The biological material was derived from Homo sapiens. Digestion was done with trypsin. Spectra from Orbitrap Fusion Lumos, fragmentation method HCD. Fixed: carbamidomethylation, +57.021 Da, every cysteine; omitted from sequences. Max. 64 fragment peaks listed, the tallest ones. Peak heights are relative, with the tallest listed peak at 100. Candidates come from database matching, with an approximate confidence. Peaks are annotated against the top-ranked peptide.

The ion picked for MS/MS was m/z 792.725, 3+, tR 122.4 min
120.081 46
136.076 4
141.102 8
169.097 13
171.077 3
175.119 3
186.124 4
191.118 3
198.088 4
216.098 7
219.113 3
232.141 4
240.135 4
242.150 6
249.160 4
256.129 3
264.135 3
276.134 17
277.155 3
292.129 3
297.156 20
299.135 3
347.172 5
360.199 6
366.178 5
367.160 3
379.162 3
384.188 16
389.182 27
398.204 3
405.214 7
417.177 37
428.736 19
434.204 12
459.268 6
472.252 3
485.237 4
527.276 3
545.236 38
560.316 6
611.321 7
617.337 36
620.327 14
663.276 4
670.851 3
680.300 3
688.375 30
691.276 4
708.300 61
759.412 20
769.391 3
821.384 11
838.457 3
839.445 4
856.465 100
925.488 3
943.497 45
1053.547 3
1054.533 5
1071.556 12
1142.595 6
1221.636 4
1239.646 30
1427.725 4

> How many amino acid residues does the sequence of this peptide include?
The peptide is 23 residues long.

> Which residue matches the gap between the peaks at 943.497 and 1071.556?
Peak-to-peak difference 128.059; matches glutamine (Q), residue mass 128.059.

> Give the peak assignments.
856.47 y9
708.30 b6
120.08 immonium F
943.50 y10
545.24 b5
417.18 b4
617.34 y6
1239.65 y13
688.38 y7
389.18 a4
297.16 PAQ internal
759.41 y8
428.74 y9^2
276.13 FQ internal
384.19 PAQS internal
620.33 y13^2
169.10 PA internal
1071.56 y11
434.20 SAFQ internal
821.38 b7
141.10 PA-CO internal
405.21 QYL internal
611.32 y13-H2O^2
216.10 QS internal
459.27 y4
360.20 y3
1142.60 y12
242.15 LQ internal
560.32 y5
347.17 AFQ internal
1054.53 y11-NH3
232.14 y2
1221.64 y13-H2O
691.28 b6-NH3
198.09 QS-H2O internal
136.08 immonium Y
240.14 PAA internal
249.16 YL-CO internal
1427.73 y15
839.45 y9-NH3
838.46 y9-H2O
175.12 y1
769.39 y16-H2O^2
292.13 QY internal
670.85 y14^2
256.13 SPA internal
527.28 y11-H2O^2
398.20 TPAQ internal
680.30 a6
472.25 y10^2
219.11 AF internal
264.14 QY-CO internal
191.12 AF-CO internal
925.49 y10-H2O
1053.55 y11-H2O
277.16 YL internal
171.08 a2

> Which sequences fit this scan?
1) (-17.03)-QSAFQYLQSTPAQSPAAGTVQGR 0.99

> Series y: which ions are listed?
y1, y2, y3, y4, y5, y6, y7, y8, y9, y10, y11, y12, y13, y14 and y15.

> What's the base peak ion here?
m/z 856.465, ion y9, the last 9 residues (PAAGTVQGR), charge 1+.

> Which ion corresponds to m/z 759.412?
m/z 759.412 is identified as y8, representing the last 8 residues (AAGTVQGR), charge 1+.